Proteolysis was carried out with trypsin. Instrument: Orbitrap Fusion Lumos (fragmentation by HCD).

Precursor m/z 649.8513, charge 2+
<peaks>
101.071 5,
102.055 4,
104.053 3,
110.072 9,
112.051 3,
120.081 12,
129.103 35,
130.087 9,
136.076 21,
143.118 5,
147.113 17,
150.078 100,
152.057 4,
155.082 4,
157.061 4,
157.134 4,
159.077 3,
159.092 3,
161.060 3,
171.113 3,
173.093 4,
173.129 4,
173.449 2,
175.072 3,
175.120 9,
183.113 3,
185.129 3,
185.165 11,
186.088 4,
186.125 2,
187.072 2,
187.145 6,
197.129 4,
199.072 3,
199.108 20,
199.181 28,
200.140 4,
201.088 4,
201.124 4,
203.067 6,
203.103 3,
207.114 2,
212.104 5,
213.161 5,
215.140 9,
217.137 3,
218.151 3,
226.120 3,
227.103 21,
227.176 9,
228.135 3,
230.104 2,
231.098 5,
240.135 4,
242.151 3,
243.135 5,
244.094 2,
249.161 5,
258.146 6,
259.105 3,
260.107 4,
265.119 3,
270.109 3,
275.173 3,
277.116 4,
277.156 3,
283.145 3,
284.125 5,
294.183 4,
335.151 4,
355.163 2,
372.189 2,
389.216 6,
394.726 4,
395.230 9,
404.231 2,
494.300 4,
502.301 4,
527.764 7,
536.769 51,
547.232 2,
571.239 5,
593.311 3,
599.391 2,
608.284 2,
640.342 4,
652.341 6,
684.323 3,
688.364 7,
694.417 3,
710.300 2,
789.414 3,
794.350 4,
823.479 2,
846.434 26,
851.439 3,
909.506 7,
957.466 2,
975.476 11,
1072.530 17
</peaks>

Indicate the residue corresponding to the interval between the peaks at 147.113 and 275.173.
The gap comes to 128.060. The residue that fits is glutamine (Q), residue mass 128.059.

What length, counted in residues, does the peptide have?
It contains 12 residues.

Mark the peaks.
y_1 +K 147.113
y_2 +Q 275.173
y_3 +N 389.216
y_4 +I 502.301
y_6 +GE 688.364
y_7 +T 789.414
y_8 +G 846.434
y_9 +E 975.476
y_10 +P 1072.530
y_10²⁺ 536.769
y_11²⁺ +L 593.311
b_2 +IL 227.176
y_1-H2O 129.103
y_1-NH3 130.087
y_2-NH3 258.146
y_3-NH3 372.189
y_9-H2O 957.466
y_10-H2O²⁺ 527.764
a_2 199.181
int PEG 284.125
int PEGTGE 571.239
immonium Q 101.071
immonium E 102.055

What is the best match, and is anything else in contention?
ILPEGTGEINQK
Posterior probability: 99%
Runners-up: none

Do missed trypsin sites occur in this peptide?
It has none.